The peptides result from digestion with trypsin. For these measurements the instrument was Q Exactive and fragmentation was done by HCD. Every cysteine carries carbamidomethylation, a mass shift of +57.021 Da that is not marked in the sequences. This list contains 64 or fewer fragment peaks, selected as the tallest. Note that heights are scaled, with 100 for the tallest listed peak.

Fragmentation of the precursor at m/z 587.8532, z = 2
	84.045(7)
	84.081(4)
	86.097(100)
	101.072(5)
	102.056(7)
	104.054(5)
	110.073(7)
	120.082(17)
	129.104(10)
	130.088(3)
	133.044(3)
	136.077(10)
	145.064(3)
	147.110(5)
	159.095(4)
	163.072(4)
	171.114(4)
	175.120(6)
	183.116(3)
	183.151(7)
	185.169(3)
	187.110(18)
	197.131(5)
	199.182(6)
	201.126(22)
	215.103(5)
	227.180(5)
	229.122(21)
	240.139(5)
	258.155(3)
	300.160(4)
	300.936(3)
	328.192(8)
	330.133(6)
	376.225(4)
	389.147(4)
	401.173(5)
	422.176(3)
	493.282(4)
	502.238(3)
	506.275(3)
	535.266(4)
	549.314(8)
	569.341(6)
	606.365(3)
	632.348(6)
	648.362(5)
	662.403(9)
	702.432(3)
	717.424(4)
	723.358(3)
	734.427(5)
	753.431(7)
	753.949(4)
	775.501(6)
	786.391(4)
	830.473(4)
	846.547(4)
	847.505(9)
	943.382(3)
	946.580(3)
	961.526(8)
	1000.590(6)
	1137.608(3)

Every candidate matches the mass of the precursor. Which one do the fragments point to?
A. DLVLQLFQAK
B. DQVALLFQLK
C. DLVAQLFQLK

A, i.e. DLVLQLFQAK.

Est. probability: 99%
Assigned peaks:
| m/z | ion |
|---|---|
| 84.045 | immonium Q-NH3 |
| 84.081 | immonium K-NH3 |
| 86.097 | immonium L/I |
| 101.072 | immonium Q |
| 120.082 | immonium F |
| 129.104 | y1-H2O |
| 130.088 | y1-NH3 |
| 147.110 | y1 |
| 201.126 | a2 |
| 229.122 | b2 |
| 328.192 | b3 |
| 493.282 | y4 |
| 569.341 | b5 |
| 606.365 | y5 |
| 734.427 | y6 |
| 830.473 | y7-NH3 |
| 847.505 | y7 |
| 946.580 | y8 |